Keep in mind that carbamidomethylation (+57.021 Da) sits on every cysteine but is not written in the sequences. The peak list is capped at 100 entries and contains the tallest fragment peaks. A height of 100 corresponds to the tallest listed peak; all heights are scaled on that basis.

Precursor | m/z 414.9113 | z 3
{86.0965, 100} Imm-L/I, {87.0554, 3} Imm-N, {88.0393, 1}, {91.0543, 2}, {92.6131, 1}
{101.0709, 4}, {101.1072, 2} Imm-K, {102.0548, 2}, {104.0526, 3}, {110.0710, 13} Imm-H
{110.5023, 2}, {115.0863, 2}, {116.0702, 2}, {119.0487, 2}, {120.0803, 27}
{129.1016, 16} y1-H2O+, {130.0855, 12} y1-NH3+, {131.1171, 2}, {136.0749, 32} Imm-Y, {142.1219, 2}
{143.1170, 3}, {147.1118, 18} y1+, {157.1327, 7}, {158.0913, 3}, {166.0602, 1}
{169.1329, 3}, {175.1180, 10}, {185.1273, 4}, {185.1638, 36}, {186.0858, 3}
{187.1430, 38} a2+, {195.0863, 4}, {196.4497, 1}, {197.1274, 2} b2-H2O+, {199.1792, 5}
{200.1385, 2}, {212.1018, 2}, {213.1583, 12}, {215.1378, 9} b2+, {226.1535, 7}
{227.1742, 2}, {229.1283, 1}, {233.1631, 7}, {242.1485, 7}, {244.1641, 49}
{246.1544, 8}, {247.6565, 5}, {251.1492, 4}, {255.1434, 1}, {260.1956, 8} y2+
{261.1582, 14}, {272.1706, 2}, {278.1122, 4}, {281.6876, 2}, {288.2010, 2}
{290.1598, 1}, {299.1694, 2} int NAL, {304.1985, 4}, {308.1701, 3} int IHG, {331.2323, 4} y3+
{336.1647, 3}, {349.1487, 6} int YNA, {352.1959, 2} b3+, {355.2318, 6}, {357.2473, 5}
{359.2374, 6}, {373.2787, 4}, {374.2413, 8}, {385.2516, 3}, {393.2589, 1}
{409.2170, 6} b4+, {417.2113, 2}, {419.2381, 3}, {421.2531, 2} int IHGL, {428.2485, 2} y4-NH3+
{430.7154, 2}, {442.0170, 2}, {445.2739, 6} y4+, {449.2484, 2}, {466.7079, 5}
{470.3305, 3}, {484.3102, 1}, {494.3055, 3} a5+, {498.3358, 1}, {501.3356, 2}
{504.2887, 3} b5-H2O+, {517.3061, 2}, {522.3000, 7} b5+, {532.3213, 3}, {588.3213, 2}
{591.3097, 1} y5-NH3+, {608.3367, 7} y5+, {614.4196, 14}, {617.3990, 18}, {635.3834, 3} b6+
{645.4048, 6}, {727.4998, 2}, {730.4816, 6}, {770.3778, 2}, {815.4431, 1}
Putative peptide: TIHGLIYNALK
Confidence: secure
Calculated monoisotopic mass: 1241.7132 Da
Error: -0.9 ppm
Explained intensity: 45%
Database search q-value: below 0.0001
Precursor neutral mass: 1241.712 Da
Probable second peptide in the scan: VLFLIPK [z=2] - b2+ 213.1583, y2+ 244.1641, y3+ 357.2473, y4+ 470.3305, y5+ 617.3990, y6+ 730.4816

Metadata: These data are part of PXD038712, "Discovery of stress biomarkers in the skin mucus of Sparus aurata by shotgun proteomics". Organism: Sparus aurata. Experimental condition: material: skin mucus; treatment: repeated net-handling. Digestion of the proteins employed trypsin. Measured on Q Exactive.